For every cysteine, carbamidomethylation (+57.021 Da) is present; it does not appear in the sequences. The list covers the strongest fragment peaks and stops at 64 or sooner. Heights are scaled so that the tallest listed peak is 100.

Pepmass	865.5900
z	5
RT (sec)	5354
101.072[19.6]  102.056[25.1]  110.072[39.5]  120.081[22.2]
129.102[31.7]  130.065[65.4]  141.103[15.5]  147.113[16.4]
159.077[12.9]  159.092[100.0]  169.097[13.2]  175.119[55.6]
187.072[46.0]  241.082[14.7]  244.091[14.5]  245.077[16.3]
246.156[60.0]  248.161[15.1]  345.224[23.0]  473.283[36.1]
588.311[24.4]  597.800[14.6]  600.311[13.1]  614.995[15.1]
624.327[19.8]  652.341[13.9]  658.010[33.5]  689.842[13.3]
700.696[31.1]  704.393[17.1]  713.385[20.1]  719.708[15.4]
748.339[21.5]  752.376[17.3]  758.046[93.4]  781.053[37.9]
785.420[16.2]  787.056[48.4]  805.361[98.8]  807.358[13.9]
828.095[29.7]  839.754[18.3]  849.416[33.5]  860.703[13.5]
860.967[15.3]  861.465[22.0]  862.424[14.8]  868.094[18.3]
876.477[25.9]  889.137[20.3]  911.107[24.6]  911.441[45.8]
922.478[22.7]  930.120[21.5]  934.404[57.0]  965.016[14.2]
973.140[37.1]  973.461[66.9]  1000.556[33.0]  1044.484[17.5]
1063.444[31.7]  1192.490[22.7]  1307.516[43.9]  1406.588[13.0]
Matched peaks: 101.072 Q immonium, 102.056 E immonium, 120.081 F immonium, 159.077 internal GT, 159.092 W immonium, 175.119 y1+, 187.072 internal Q[+0.9840]G, 244.091 internal DQ, 245.077 internal DE, 246.156 y2+, 345.224 y3+, 473.283 y4+, 588.311 y5+, 624.327 b18+++, 658.010 b19+++, 704.393 b7-H2O+, 748.339 y6+, 805.361 y7+, 849.416 b24+++, 876.477 b9+, 934.404 y8+, 973.461 b28+++, 1063.444 y9+, 1192.490 y10+, 1307.516 y11+, 1406.588 y12+
Best candidate: RRGPGTPGPVARPSYSSFTQ[+0.9840]GDSWGEGEVDEEEGCDQVAR
Confidence: fair
Alternative assignments: RRGPGTPGPVARPSYSSFTQGDSWGEGEVDEEEGCDQVAR via the M+1 peak (speculative)
Protein match: ADP-ribosylation factor-like protein 6-interacting protein 6 (ARL6IP6, Q8N6S5) | Protein's organism: Homo sapiens | Observed mass: 4322.914 Da

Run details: Species sampled: Homo sapiens. Sample details: material: peripheral blood mononuclear cells; treatment: untreated control; extract: nuclear proteins; method: Q Exactive LC-MS/MS. The protein sample was treated with trypsin for digestion. Peptides were fragmented with HCD.